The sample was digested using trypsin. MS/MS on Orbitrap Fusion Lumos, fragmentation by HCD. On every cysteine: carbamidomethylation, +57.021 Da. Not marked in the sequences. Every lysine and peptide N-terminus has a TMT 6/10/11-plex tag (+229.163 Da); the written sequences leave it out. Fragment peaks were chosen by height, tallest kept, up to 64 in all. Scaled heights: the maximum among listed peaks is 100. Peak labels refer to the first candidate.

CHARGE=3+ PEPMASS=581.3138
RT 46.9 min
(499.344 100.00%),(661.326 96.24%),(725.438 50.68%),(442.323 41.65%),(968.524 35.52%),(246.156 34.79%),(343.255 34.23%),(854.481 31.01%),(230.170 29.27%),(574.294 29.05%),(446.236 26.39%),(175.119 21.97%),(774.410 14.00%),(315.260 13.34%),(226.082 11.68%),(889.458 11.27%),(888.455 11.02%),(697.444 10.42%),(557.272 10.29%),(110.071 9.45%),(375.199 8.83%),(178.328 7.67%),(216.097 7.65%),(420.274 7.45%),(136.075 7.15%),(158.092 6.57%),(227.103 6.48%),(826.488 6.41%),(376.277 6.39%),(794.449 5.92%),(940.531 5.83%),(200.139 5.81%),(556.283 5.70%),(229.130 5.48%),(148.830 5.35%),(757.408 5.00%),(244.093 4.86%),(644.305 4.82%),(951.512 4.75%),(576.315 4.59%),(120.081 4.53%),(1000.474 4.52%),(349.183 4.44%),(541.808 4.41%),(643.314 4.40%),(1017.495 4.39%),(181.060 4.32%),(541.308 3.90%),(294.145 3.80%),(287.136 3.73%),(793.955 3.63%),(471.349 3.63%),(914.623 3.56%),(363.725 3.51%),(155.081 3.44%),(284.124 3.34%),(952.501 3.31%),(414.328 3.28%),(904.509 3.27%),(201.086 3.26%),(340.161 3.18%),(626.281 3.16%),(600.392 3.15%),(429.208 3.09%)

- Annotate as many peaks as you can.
  y1 +R = 175.12 | y2 +A = 246.16 | y3 +E = 375.20 | y4 +A = 446.24 | y5 +Q = 574.29 | y6 +S = 661.33 | y7 +L = 774.41 | y8 +N = 888.46 | y9 +E = 1017.50 | b1 +I = 343.26 | b2 +V = 442.32 | b3 +G = 499.34 | b5 +PE = 725.44 | b6 +E = 854.48 | b7 +N = 968.52 | y1-NH3 = 158.09 | y2-NH3 = 229.13 | y4-NH3 = 429.21 | y5-H2O = 556.28 | y5-NH3 = 557.27 | y6-H2O = 643.31 | y6-NH3 = 644.31 | y9-NH3 = 1000.47 | a1 = 315.26 | a2 = 414.33 | a3 = 471.35 | a5 = 697.44 | a6 = 826.49 | a7 = 940.53 | int GP = 155.08 | int AE = 201.09 | int SQ = 216.10 | int EN-H2O = 226.08 | int PE = 227.10 | int EN = 244.09 | int GPE = 284.12 | int SQA = 287.14 | intact tag = 230.17 | y8 M+1 = 889.46

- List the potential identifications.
  IVGPEENLSQAEAR - 99%

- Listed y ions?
  y1, y2, y3, y4, y5, y6, y7, y8 and y9.

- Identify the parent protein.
  Procollagen-lysine,2-oxoglutarate 5-dioxygenase 2 (PLOD2, O00469), residues 359 to 372.

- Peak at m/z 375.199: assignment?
  The signal at m/z 375.199 is annotated y3: the last 3 residues (EAR), charge 1+.

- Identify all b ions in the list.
  b1, b2, b3, b5, b6 and b7.